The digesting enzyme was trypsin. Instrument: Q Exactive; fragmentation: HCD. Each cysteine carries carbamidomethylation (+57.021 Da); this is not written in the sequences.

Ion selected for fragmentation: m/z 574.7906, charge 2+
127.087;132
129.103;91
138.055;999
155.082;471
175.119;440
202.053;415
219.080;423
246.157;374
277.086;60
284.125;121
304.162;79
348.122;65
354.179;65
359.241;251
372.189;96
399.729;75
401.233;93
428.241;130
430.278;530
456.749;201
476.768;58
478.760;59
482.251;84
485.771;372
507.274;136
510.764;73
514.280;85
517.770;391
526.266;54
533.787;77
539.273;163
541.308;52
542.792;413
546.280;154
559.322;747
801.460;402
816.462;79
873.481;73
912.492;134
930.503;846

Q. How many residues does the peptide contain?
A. The peptide is 9 residues long.

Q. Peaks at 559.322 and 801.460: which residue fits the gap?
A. A difference of 242.138 is observed; it matches lysine (K) with a diglycine remnant of ubiquitin, residue mass 242.138.

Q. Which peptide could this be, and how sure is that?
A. AM(ox)EK(gg)EALAR 99%

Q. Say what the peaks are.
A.
y1: 175.119
y2: 246.157
y3: 359.241
y4: 430.278
y5: 559.322
y6: 801.460
y6++: 401.233
y7: 930.503
y8++: 539.273
b2: 219.080
b3: 348.122
y5-H2O: 541.308
y7-H2O: 912.492
y7-H2O++: 456.749
y8-CH4SO++: 507.274
b2-CH4SO: 155.082
b3-CH4SO: 284.125
b4-CH4SO: 526.266
p-CH4SO++: 542.792
int(M(ox)E): 277.086
int(EK(gg)-H2O): 354.179
int(EK(gg)): 372.189